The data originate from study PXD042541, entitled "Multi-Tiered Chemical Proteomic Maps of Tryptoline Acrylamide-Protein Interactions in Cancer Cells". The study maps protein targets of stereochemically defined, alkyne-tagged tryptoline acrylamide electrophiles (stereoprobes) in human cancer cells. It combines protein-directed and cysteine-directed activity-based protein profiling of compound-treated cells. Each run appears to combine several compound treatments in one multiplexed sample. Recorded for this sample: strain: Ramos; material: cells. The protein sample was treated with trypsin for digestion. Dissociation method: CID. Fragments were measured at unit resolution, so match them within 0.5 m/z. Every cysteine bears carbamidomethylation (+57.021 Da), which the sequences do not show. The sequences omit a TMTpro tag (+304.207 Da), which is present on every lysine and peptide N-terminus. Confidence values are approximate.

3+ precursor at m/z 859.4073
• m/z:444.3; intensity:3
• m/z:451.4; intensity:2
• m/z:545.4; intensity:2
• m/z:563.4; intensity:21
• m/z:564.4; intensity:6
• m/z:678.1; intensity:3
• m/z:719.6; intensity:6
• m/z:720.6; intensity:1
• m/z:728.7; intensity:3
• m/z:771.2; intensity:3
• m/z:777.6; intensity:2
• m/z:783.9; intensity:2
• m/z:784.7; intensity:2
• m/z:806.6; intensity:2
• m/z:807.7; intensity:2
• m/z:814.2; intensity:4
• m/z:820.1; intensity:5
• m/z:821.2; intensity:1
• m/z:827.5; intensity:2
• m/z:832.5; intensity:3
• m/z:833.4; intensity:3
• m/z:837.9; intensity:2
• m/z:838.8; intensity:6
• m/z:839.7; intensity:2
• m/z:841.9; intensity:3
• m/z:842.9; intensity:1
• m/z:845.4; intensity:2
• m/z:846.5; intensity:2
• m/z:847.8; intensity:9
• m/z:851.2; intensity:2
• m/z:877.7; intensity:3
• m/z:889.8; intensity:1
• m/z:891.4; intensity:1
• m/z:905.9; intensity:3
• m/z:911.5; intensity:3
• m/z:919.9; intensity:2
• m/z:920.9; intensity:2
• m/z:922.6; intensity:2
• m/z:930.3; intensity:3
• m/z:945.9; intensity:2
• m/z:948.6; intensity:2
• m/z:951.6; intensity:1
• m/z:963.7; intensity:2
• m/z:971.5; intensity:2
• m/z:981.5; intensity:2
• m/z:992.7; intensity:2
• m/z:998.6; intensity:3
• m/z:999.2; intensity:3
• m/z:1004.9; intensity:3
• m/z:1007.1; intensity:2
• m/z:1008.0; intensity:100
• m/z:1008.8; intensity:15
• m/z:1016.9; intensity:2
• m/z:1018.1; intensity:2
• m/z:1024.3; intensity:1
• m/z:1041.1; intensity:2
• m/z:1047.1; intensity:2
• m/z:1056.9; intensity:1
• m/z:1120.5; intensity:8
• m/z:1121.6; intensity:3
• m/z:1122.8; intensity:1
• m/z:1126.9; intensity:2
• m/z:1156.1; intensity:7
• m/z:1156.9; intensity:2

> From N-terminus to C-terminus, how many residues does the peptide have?
Residues: 19.

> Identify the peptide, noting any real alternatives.
GWTQWYDLTEDGTRPQAM[Oxidation]T (99%)

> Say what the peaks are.
563.4 = y5; 564.4 = y5 13C; 877.7 = y8; 1008.0 = b14++

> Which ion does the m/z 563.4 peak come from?
m/z 563.4 is labelled y5, which refers to the last 5 residues (PQAMT), charge 1+.